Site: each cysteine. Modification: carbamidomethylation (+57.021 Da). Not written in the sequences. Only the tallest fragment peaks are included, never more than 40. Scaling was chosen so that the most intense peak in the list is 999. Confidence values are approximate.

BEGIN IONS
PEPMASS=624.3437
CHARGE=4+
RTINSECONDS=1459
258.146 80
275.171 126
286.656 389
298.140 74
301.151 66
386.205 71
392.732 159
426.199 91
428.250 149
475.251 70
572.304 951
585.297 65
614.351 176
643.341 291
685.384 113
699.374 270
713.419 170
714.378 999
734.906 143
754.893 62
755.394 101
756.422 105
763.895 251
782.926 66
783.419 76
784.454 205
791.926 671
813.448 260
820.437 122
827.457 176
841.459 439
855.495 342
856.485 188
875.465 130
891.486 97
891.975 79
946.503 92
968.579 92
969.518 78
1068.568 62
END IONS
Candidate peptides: {"VTKADVVAALEGGEKNVVAAPAEQK": "99%"}
Calculated mass: 2493.3439 Da
Intensity explained: 85%
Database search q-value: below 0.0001
Species: Myxococcus xanthus
Order not shown by the fragments: V1-D5, G12-K15, A22-E23
Fragment matches:
mz,ion
258.146,b5^2
275.171,y2
286.656,y5^2
298.140,int. PAE
386.205,y3-H2O
392.732,b8^2
426.199,int. PAEQ
428.250,b9^2
475.251,y4
572.304,y5
614.351,b6
643.341,y6
699.374,y14^2
713.419,b7
714.378,y7
734.906,b15^2
754.893,y15-H2O^2
755.394,y15-H2O^2 iso1
763.895,y15^2
782.926,b16-H2O^2
783.419,b24^3
784.454,b8
791.926,b16^2
813.448,y8
820.437,y16^2
841.459,b17^2
855.495,b9
968.579,b10

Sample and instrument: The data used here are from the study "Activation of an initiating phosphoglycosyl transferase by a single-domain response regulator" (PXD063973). The origin of the sample is Myxococcus xanthus DK 1622. Sample details: strain: DK1622 background; material: cells. Protease for the digest: trypsin. Acquired on Orbitrap Exploris 480 with HCD.